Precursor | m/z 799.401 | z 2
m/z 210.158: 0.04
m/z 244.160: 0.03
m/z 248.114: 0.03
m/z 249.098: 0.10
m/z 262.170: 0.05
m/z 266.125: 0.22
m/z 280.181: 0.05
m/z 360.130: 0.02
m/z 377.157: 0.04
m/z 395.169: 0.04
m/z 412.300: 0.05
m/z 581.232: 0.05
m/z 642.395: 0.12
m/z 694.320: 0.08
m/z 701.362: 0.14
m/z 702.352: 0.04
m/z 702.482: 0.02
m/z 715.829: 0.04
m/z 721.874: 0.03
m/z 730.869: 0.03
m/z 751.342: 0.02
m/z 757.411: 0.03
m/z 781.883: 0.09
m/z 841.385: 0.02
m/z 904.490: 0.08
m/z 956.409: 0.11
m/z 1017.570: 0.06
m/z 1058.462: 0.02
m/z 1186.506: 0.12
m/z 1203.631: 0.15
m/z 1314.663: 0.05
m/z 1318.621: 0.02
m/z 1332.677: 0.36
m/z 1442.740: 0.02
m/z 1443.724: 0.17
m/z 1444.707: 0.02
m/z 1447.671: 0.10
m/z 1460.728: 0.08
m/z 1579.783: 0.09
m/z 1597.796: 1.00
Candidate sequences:
#1 HQEGEIFDTEK[Label:2H(4)]EK[Label:2H(4)], probability 99%
Modifications: a SILAC label on K11 and a SILAC label on K13
Formula: C68H96[2H]8N18O26
Calculated mass: 1596.7871 Da
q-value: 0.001
Source protein: Large ribosomal subunit protein eL6 (RPL6, Q02878)
Protein positions: 227-239
Neutral mass: 1596.787 Da
Order not fixed by the main ion series: G4-E5, T9-E10
Peaks accounted for:
m/z 210.158: 0.04 (?)
m/z 244.160: 0.03 (?)
m/z 248.114: 0.03 (b2-H2O)
m/z 249.098: 0.10 (b2-NH3)
m/z 262.170: 0.05 (y2-H2O)
m/z 266.125: 0.22 (b2)
m/z 280.181: 0.05 (y2)
m/z 360.130: 0.02 (?)
m/z 377.157: 0.04 (b3-H2O)
m/z 395.169: 0.04 (b3)
m/z 412.300: 0.05 (y3)
m/z 581.232: 0.05 (b5)
m/z 642.395: 0.12 (y5)
m/z 694.320: 0.08 (b6)
m/z 701.362: 0.14 (?)
m/z 702.352: 0.04 (?)
m/z 702.482: 0.02 (?)
m/z 715.829: 0.04 (b12-NH3^2+)
m/z 721.874: 0.03 (y12-H2O^2+)
m/z 730.869: 0.03 (y12^2+)
m/z 751.342: 0.02 (?)
m/z 757.411: 0.03 (y6)
m/z 781.883: 0.09 (?)
m/z 841.385: 0.02 (b7)
m/z 904.490: 0.08 (y7)
m/z 956.409: 0.11 (b8)
m/z 1017.570: 0.06 (y8)
m/z 1058.462: 0.02 (?)
m/z 1186.506: 0.12 (b10)
m/z 1203.631: 0.15 (y10)
m/z 1314.663: 0.05 (y11-H2O)
m/z 1318.621: 0.02 (b11)
m/z 1332.677: 0.36 (y11)
m/z 1442.740: 0.02 (y12-H2O)
m/z 1443.724: 0.17 (y12-NH3)
m/z 1444.707: 0.02 (?)
m/z 1447.671: 0.10 (b12)
m/z 1460.728: 0.08 (y12)
m/z 1579.783: 0.09 (?)
m/z 1597.796: 1.00 (p)

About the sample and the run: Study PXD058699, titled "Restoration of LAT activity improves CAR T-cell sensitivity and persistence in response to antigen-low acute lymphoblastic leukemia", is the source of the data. Sample species: Homo sapiens. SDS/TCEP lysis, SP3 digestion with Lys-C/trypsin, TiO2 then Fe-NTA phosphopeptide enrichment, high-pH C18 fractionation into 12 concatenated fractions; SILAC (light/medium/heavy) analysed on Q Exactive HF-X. Protein cleavage by trypsin. Instrument: Q Exactive HF-X. The software merged each recognised isotope cluster into one peak at charge 1.